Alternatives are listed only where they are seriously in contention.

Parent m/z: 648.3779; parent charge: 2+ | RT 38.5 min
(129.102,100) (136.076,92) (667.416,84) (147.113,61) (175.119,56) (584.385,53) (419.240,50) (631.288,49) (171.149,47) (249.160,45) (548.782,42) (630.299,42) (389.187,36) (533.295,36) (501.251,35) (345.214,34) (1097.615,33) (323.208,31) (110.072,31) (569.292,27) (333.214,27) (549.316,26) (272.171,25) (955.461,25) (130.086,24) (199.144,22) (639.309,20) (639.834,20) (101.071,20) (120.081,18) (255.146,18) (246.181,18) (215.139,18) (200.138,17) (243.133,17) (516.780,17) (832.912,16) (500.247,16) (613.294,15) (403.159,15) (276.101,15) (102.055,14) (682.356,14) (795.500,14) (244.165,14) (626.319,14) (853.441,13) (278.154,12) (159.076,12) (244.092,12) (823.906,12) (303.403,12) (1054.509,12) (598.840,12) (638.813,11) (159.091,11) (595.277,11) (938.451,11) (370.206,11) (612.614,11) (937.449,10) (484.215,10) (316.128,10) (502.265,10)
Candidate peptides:
- VVGNMKPPKPTK (99%)
PTMs: none
Theoretical neutral mass: 1294.7431 Da
Mass error: -1.5 ppm
Explained intensity: 33%
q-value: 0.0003
Species: Homo sapiens
Precursor neutral mass: 1294.741 Da
Stretches of unproven order: G3-N4, P7-K9, P10-T11
Assignments:
mz,ion
129.102,y1-H2O
130.086,y1-NH3
147.113,y1
171.149,a2
199.144,b2
323.208,int(KPP)
345.214,y3
370.206,b4
484.215,b5-NH3
501.251,b5
549.316,y10++
598.840,y11++
667.416,y6
795.500,y7
1097.615,y10

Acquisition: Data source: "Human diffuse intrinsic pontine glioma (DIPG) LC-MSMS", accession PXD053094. Derived from Homo sapiens. Sample conditions: material: anti-Flag immunoprecipitate from whole-cell lysate; extract: Flag affinity pull-down, SDS-PAGE gel bands. Proteolytic enzyme: trypsin. Note that the data were acquired on Q Exactive HF with HCD fragmentation.